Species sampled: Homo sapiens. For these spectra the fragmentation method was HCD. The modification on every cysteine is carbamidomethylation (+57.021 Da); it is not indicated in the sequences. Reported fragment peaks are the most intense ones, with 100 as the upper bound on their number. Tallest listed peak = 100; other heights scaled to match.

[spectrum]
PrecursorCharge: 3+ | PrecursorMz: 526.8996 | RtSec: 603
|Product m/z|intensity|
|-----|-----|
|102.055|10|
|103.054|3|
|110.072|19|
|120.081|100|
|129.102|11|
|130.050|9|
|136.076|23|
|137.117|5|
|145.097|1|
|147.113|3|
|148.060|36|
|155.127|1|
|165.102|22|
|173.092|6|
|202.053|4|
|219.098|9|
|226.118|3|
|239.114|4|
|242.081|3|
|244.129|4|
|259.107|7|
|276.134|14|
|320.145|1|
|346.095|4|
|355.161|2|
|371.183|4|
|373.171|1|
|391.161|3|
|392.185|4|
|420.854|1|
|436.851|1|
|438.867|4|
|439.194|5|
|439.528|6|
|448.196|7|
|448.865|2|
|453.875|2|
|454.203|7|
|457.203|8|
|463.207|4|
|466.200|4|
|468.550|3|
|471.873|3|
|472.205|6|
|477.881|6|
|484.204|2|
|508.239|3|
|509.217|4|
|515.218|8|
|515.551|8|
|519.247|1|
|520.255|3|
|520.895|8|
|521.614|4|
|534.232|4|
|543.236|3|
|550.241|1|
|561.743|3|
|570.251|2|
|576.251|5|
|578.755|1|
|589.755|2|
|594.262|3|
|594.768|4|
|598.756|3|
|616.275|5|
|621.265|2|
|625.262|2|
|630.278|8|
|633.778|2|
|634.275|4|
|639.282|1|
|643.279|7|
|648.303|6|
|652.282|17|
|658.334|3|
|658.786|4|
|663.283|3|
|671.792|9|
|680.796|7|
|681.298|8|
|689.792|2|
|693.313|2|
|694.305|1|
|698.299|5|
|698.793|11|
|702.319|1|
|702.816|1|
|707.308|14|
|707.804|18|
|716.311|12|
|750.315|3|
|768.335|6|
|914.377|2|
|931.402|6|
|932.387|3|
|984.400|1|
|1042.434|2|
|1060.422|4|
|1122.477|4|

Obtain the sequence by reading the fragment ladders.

The precursor has m/z 526.8996 and charge 3+, which gives a neutral mass of 1577.677 Da.

y-ion series, C-terminus onward, starting at 19.018 (water plus a proton):
y1 148.060: +129.042 = E
y2 219.098: +71.038 = A
y3 320.145: +101.047 = T
y4 457.203: +137.058 = H
y5 594.262: +137.059 = H
y6 681.298: +87.036 = S
y7 768.335: +87.037 = S
y8 931.402: +163.067 = Y
Difference between MH+ and the last y ion: 647.28 = a gap, not read here

From the N-terminus, the b series, with one proton (1.007) as its origin:
b2 276.134: +275.127 = a gap consistent with F + Q, or K + M(+15.99)
b3 391.161: +115.027 = D
b4 519.247: +128.086 = K
b5 648.303: +129.056 = maybe E
b ion 1122.477: +474.174 = a gap, not read here

The steps fix [275.127]DK[129.056]YSSHHTAE, where a mass stands for residues that they leave open.

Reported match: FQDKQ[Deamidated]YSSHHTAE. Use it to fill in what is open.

FQ weighs 275.127, for the gap of 275.127.
Q[Deamidated] weighs 129.043, for the gap of 129.056.
Peptide mass: 1577.675 Da (calculated).

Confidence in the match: 99%
What each peak is: immonium E at 102.055, immonium H at 110.072, immonium F at 120.081, y1-H2O at 130.050, immonium Y at 136.076, int(TA-CO) at 145.097, y1 at 148.060, int(TA) at 173.092, y2 at 219.098, int(HT) at 239.114, int(DK) at 244.129, b2-NH3 at 259.107, b2 at 276.134, y3 at 320.145, int(DKQ[Deamidated]) at 373.171, b3 at 391.161, y4-H2O at 439.194, y4 at 457.203, int(SHHT) at 463.207, y8^2+ at 466.200, b8-H2O^2+ at 484.204, int(KQ[Deamidated]YS) at 508.239, b4 at 519.247, parent-H2O^3+ at 520.895, b9^2+ at 561.743, y5-H2O at 576.251, y5 at 594.262, y10^2+ at 594.768, b10-H2O^2+ at 621.265, b10^2+ at 630.278, y11-H2O^2+ at 643.279, b5 at 648.303, y11^2+ at 652.282, y6-H2O at 663.283, b11-H2O^2+ at 671.792, b11^2+ at 680.796, y6 at 681.298, b12-H2O^2+ at 707.308, b12-NH3^2+ at 707.804, b12^2+ at 716.311, y7-H2O at 750.315, y7 at 768.335, y8 at 931.402, y9-H2O at 1042.434, y9 at 1060.422, b9 at 1122.477